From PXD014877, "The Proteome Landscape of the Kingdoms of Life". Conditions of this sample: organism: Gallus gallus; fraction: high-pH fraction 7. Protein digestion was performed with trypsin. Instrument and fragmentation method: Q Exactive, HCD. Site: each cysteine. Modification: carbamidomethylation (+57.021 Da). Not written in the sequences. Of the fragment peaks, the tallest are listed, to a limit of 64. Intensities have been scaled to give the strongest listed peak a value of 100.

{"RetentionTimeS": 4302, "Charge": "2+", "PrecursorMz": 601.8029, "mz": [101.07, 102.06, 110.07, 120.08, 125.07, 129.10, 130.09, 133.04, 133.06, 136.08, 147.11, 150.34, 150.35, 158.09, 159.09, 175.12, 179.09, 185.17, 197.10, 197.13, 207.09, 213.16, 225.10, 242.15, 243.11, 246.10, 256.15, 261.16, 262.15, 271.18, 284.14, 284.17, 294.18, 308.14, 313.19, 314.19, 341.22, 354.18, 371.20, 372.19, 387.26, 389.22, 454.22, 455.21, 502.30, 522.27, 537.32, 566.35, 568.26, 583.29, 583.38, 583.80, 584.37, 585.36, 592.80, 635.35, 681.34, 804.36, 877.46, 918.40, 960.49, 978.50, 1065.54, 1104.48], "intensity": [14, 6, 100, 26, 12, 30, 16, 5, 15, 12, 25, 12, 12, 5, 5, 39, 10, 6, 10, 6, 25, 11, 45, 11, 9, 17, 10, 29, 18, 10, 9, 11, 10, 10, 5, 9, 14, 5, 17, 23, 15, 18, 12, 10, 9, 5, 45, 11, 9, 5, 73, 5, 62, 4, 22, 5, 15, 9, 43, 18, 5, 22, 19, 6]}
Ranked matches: {"HSTPVLNCFK": "very high"}
Chemical formula: C53H83N15O15S; Theoretical neutral mass: 1201.5914 Da; Matched intensity: 42%; Bond coverage: 8 of 9; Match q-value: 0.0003; Protein match: Calcineurin-binding protein cabin-1 (CABIN1, A0A8V1ACV9); Location: 1119-1128; Measured neutral mass: 1201.591 Da; Residues whose order the peaks leave open: P4-V5
Matched peaks: 110.07 [imm. H], 225.10 [b2], 877.46 [y7], 129.10 [y1-18], 120.08 [imm. F], 207.09 [b2-18], 147.11 [y1], 978.50 [y8], 592.80 [precursor-18^2], 1065.54 [y9], 130.09 [y1-17], 681.34 [y5], 454.22 [y3], 308.14 [b3-18], 197.10 [a2], 455.21 [b8^2], 294.18 [y2], 568.26 [y4], 522.27 [b5], 635.35 [b6], 960.49 [y8-18], 133.04 [imm. C(cam)]